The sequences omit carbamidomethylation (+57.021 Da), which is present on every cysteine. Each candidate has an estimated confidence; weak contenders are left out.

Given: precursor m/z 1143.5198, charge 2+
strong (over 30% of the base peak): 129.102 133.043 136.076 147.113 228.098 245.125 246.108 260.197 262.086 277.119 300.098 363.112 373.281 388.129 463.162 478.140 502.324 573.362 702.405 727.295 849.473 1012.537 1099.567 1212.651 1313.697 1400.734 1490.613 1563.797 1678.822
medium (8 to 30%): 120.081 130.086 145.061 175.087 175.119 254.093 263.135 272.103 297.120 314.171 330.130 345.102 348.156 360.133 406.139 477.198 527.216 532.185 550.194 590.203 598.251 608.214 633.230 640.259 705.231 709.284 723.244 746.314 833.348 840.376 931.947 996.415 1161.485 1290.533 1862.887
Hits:
1. SGTCW[+15.9949]DYSTLSYFEAEILK (highly likely, 90%)
Modifications: oxidation on W5 | Molecular formula: C103H148N22O35S | Calculated monoisotopic mass: 2285.0198 Da | Matched intensity: 73% | Cleavages seen: 17 of 18 | Order not fixed by the main ion series: S1-G2
Marked peaks: immonium F at 120.08, y1-H2O at 129.10, y1-NH3 at 130.09, immonium C(cam) at 133.04, immonium Y at 136.08, b2 at 145.06, y1 at 147.11, b3-H2O at 228.10, b3 at 246.11, y2 at 260.20, internal TC at 262.09, internal FE at 277.12, internal AEI at 314.17, internal EAE at 330.13, internal FEA at 348.16, internal CW[+15.9949] at 363.11, y3 at 373.28, b4-H2O at 388.13, b4 at 406.14, internal FEAE at 477.20, internal CW[+15.9949]D at 478.14, y4 at 502.32, internal SYFE at 527.22, y5 at 573.36, b5-H2O at 590.20, b5 at 608.21, y6 at 702.41, b6-H2O at 705.23, b6 at 723.24, y7 at 849.47, y15-H2O++ at 931.95, y8 at 1012.54, y9 at 1099.57, y10 at 1212.65, y11 at 1313.70, y12 at 1400.73, y13 at 1563.80, y14 at 1678.82, y15-H2O at 1862.89

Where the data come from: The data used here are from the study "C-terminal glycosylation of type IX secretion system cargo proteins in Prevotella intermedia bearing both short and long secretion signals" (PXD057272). Taxon: Prevotella intermedia ATCC 25611 = DSM 20706. Sample conditions: strain: ATCC 25611; medium: brain-heart infusion and tryptic soy broth with hemin, vitamin K and cysteine; time: 24 h growth. Proteolysis: trypsin. Acquisition was done on Orbitrap Fusion Lumos.